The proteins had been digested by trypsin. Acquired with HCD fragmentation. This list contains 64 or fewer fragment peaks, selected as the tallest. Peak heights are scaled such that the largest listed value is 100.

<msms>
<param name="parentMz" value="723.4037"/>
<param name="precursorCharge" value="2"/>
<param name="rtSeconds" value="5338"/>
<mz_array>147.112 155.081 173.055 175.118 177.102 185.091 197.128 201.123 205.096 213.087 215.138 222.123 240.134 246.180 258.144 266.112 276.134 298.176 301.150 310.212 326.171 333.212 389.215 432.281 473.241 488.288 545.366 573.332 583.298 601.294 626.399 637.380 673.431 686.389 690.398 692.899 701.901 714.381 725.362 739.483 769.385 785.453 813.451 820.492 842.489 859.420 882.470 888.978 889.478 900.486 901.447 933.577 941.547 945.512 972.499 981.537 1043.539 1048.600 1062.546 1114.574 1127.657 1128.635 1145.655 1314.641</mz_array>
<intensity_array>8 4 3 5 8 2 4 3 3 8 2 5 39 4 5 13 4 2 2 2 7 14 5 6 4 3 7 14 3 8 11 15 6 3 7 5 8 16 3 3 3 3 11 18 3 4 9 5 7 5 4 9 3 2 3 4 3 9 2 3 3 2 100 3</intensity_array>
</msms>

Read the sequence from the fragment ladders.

Converting the precursor at m/z 723.4037 (2+) to neutral mass gives 1444.793 Da.

Series: y; read from: C-terminus; start: water plus a proton (19.018):
y1 147.112: +128.094 = K
y2 246.180: +99.068 = V
y3 333.212: +87.032 = S
y4 432.281: +99.069 = V
y5 545.366: +113.085 = L/I
y6 673.431: +128.065 = Q
y7 820.492: +147.061 = F
y8 933.577: +113.085 = L/I
y9 1048.600: +115.023 = D
y10 1145.655: +97.055 = P
What is left from the last y ion to MH+: 300.15 = a stretch that the mass alone does not identify

The b ladder begins at 1.007 (a proton) and is read from the N-terminus:
b? 173.055: +172.048 = maybe D + G; order not shown
b? 301.150: +128.095 = K
b? 901.447: +600.297 = a stretch that the mass alone does not identify

Sequence with mass gaps: (172.048 Da)KPDLFQLVSVK. Leu and Ile weigh the same, so both are written L.

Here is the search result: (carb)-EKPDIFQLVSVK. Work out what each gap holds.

172.048: (carb)-E, 172.048 by calculation
Peptide mass: 1444.793 Da (calculated).

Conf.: confident, 99%
Marked peaks:
ion	m/z
y10	1145.655
y7	820.492
internal PDIFQL	714.381
y11(2+)	637.380
y10(2+)	573.332
y3	333.212
y9	1048.600
y8	933.577
internal PD	213.087
internal PDIFQ	601.294
y1	147.112
y5	545.366
internal PDI	326.171
y4	432.281
y6	673.431
internal IFQ	389.215
b7	901.447
y2	246.180
internal FQ	276.134
internal PDIF	473.241
b1	173.055
internal FQLV	488.288
b2	301.150
internal PD-28	185.091
y10-17	1128.635